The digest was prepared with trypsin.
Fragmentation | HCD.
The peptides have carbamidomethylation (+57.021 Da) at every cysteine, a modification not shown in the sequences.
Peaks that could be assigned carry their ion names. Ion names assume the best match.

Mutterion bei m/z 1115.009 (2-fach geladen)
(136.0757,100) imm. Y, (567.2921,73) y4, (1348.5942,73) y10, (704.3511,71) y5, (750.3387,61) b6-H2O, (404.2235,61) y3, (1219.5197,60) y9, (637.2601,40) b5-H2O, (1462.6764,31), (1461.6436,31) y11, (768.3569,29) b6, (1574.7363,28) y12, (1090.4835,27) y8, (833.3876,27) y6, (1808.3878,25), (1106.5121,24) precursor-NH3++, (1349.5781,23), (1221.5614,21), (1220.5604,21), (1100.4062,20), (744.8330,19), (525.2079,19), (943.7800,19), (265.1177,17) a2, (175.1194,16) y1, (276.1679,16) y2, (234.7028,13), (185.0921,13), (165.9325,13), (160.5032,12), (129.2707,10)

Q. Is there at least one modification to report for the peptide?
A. Yes, the peptide has deamidation on Q8.

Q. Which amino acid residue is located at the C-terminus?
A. R = arginine.

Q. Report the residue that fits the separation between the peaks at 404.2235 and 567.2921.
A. The gap comes to 163.0686. The residue that fits is tyrosine (Y), residue mass 163.0633.

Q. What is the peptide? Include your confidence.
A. {"EYYQALLQ[Deamidated]EQEEHYQTR": "99%"}